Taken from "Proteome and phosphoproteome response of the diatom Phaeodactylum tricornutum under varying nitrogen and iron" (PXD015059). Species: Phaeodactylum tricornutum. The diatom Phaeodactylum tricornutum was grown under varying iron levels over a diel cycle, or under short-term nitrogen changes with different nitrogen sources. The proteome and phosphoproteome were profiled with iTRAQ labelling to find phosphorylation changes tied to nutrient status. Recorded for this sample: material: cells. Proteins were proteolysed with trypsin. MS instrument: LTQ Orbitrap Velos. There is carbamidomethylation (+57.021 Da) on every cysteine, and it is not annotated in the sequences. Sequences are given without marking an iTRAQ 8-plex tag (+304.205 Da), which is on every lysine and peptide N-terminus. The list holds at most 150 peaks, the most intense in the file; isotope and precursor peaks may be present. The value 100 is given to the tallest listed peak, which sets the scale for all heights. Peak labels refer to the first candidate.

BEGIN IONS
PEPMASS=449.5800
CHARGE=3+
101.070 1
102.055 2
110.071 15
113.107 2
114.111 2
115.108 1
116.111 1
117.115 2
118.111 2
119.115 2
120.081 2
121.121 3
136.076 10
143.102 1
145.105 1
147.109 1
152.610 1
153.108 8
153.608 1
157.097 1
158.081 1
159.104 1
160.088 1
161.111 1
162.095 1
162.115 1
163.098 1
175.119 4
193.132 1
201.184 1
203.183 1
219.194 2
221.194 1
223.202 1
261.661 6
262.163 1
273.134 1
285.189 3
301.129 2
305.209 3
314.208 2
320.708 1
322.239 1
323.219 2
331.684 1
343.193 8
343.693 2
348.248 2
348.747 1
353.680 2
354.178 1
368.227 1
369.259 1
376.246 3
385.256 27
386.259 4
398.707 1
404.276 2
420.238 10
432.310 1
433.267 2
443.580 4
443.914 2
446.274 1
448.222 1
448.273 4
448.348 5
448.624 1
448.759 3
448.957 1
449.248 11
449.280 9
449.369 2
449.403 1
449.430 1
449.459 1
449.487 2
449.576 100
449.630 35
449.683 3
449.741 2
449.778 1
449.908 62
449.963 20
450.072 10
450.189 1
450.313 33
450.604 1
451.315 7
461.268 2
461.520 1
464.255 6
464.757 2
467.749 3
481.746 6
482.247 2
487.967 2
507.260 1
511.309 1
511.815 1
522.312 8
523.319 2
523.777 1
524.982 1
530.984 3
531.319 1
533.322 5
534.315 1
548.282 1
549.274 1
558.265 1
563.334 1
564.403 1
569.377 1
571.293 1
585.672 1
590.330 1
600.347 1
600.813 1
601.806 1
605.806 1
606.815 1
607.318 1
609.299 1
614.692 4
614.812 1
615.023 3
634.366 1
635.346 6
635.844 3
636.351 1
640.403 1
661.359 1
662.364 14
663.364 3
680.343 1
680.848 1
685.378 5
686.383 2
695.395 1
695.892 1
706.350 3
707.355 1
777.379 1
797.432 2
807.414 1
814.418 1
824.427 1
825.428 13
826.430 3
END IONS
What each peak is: 102.055 -> immonium E, 110.071 -> immonium H, 113.107 -> reporter ion, 114.111 -> reporter ion, 115.108 -> reporter ion, 116.111 -> reporter ion, 117.115 -> reporter ion, 118.111 -> reporter ion, 119.115 -> reporter ion, 121.121 -> reporter ion, 136.076 -> immonium Y, 175.119 -> y1, 193.132 -> y3^2+, 261.661 -> y4^2+, 262.163 -> y4^2+ isotope, 273.134 -> YH-CO internal, 301.129 -> YH internal, 343.193 -> y5^2+, 343.693 -> y5^2+ isotope, 368.227 -> y3-NH3, 385.256 -> y3, 386.259 -> y3 isotope, 398.707 -> y6-H2O^2+, 420.238 -> b1, 443.580 -> precursor-H2O^3+, 443.914 -> precursor-H2O^3+ isotope, 464.255 -> y7^2+, 464.757 -> y7^2+ isotope, 481.746 -> b5^2+, 482.247 -> b5^2+ isotope, 522.312 -> y4, 523.319 -> y4 isotope, 533.322 -> b2, 634.366 -> a3, 662.364 -> b3, 663.364 -> b3 isotope, 685.378 -> y5, 686.383 -> y5 isotope, 797.432 -> a4, 807.414 -> b4-H2O, 814.418 -> y6, 825.428 -> b4, 826.430 -> b4 isotope
Leading candidate: DLEYHPLR (almost certain, 99%)
Elemental formula: C54[13C]7H95N16[15N]O17
Mass error: -8.6 ppm
Matched intensity: 31%
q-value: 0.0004
Protein: Iron starvation induced protein (ISIP1, B7GA90)
Protein positions: 128-135
Protein's organism: Phaeodactylum tricornutum
Residues whose order the peaks leave open: P6-L7